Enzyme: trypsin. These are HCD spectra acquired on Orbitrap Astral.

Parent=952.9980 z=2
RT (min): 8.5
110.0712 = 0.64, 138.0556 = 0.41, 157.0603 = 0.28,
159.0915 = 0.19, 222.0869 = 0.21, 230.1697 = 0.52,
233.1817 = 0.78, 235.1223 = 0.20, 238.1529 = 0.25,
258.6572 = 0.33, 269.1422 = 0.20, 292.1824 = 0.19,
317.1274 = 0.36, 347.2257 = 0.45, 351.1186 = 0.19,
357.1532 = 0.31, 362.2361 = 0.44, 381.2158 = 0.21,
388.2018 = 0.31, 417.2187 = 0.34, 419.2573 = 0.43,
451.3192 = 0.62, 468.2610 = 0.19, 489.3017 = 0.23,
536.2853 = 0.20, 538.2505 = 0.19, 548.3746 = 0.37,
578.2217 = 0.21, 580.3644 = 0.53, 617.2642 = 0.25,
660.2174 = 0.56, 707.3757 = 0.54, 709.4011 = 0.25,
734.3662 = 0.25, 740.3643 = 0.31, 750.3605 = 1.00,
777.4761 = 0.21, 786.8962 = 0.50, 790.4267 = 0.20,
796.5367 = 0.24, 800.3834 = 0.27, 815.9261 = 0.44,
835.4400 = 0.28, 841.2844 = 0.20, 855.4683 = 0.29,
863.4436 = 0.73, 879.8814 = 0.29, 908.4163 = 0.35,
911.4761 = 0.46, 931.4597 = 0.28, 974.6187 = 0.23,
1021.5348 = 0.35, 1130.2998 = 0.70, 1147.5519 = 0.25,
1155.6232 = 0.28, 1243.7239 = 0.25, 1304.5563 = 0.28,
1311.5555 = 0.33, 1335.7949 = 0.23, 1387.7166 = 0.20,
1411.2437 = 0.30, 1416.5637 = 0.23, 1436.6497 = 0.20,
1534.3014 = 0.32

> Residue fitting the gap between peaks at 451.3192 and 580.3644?
The spacing of 129.0452 matches glutamate (E), whose residue mass is 129.0426.

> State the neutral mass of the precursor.
Evaluating 2 × (m/z − 1.00728) gives 1903.981 Da.

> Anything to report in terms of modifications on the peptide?
Yes. Modification entry: a TMTpro tag on the N-terminus and a TMTpro tag on K10.

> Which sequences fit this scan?
(+304.21)-NESDIWFEEK(+304.21)
ID confidence: 99%

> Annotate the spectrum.
y1+ 451.32
y2+ 580.36
y3+ 709.40
y6+ 1155.62
b1+ 419.26
b4+ 750.36
b5+ 863.44
b9-H2O+ 1436.65
imm W 159.09

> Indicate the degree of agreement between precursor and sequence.
Calculation gives m/z 952.9979, hence an error of +0.1 ppm.